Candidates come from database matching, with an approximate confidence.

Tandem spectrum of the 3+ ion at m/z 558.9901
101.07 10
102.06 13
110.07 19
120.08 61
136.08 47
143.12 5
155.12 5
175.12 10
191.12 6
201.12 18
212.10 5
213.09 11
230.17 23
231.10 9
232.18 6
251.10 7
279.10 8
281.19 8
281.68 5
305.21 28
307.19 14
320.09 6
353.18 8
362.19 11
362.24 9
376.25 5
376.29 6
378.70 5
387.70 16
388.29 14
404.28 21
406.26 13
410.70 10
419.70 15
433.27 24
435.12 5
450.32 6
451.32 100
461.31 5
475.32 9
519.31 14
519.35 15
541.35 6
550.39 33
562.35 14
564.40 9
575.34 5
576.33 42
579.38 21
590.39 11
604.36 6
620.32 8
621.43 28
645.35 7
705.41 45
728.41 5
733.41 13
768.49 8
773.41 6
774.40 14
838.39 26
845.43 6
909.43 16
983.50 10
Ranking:
1) (tmtpro)-TLADYDIQK(tmtpro) (99%)
Molecular formula: C63[13C]14H125N13[15N]4O23
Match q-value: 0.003
Order not shown by the fragments: Y5-D6
Explained peaks: imm(Q) 101.07, imm(Y) 136.08, y2-NH3++ 281.68, cleaved tag 305.21, b1 406.26, y1 451.32, b2 519.35, y2-NH3 562.35, y2 579.38, b3 590.39, b4 705.41, b6 983.50
Probably co-isolated: (tmtpro)-VDGM(ox)DAFAVK(tmtpro), 3+, precursor 559.64. Ions: b2 519.31, y2 550.39, b3 576.33, y3 621.43, y4 768.49, b5 838.39, b6 909.43

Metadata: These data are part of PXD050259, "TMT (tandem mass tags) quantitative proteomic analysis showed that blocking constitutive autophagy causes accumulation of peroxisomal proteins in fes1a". Derived from Arabidopsis thaliana. Experimental condition: material: seedlings; medium: MS solid medium. The digest was prepared with trypsin. Data were collected with HCD fragmentation on Q Exactive HF.